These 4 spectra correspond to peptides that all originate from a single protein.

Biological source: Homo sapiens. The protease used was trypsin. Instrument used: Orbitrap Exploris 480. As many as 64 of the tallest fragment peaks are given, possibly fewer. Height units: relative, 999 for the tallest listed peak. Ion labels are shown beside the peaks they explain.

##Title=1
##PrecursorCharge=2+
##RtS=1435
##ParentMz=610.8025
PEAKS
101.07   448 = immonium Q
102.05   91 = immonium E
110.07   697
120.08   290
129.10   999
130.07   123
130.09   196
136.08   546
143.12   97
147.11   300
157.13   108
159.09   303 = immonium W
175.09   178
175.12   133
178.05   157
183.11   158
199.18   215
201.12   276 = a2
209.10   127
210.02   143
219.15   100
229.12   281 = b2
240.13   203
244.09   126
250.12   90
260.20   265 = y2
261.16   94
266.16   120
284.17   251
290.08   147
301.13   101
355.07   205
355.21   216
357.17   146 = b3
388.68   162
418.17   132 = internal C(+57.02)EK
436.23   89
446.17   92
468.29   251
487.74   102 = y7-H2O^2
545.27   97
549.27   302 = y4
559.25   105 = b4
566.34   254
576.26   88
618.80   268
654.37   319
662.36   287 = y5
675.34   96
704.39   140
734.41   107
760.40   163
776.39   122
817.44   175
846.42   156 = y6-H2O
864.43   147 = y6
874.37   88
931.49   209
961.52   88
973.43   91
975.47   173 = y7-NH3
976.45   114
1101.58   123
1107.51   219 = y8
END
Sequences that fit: {"LDQW(+15.99)LC(+57.02)EKL": 0.90}

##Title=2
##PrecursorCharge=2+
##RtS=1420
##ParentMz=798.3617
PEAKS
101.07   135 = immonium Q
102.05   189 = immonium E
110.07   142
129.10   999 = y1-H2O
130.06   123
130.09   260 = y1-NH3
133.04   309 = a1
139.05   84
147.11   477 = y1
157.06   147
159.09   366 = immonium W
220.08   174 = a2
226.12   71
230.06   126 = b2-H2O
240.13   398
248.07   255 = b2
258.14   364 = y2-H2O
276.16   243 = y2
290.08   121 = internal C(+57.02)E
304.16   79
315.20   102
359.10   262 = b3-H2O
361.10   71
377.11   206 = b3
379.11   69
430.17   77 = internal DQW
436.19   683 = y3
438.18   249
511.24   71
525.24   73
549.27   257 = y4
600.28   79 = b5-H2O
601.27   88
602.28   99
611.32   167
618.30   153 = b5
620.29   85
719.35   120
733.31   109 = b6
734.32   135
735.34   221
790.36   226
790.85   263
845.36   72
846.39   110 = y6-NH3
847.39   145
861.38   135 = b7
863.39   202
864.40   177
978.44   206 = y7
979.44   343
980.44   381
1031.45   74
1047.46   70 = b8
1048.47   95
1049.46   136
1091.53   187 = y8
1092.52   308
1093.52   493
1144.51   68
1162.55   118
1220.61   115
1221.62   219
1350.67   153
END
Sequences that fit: {"C(+57.02)SEKLDQWLC(+57.02)EK": 0.99}

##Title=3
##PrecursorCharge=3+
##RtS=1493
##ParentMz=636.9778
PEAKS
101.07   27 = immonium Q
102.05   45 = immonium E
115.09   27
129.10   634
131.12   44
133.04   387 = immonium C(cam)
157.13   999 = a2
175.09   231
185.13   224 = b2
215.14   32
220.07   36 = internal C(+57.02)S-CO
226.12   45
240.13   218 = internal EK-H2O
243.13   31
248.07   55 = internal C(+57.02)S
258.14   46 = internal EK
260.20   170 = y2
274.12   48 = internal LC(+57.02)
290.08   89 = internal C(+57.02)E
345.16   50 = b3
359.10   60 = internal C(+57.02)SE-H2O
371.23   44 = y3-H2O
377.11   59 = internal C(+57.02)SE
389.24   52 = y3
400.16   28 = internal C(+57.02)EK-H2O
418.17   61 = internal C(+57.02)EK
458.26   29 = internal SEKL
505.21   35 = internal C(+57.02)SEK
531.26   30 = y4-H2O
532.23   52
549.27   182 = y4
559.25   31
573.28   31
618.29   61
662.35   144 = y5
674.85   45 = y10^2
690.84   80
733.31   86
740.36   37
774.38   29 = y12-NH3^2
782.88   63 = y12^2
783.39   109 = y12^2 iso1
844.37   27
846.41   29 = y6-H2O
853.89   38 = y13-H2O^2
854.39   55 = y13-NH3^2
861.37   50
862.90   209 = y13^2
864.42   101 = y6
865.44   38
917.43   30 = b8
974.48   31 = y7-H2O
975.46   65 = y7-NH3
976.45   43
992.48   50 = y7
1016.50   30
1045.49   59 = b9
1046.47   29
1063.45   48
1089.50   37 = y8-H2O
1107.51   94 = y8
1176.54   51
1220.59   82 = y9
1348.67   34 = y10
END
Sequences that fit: {"ALC(+57.02)SEKLDQW(+15.99)LC(+57.02)EKL": 0.90}

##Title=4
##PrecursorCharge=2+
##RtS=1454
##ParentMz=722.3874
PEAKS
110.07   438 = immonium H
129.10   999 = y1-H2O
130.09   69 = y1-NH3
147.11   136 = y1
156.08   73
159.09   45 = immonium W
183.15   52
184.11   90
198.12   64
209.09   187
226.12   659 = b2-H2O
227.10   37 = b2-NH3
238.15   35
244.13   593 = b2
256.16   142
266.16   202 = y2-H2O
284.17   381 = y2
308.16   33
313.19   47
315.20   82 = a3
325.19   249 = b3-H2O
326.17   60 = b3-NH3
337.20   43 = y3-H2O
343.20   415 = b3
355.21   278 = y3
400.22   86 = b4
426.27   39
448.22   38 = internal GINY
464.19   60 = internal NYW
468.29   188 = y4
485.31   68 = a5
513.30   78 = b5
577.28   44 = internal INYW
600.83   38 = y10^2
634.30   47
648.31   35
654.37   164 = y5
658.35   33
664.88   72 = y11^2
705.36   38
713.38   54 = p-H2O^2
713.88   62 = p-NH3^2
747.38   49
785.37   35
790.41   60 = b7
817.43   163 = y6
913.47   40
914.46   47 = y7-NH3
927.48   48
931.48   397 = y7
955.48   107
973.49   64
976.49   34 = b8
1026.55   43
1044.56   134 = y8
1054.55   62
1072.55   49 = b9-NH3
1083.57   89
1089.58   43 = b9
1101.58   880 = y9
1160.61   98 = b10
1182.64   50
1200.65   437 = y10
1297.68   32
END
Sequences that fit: {"DKVGINYWLAHK": 0.99}

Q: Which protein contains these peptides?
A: Alpha-lactalbumin (LALBA, P00711, Bos taurus).

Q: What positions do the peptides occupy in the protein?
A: DKVGINYWLAHK (116-127), ALCSEKLDQWLCEKL (128-142), CSEKLDQWLCEK (130-141), LDQWLCEKL (134-142).

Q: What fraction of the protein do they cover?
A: 27 of 142 residues; coverage 19%.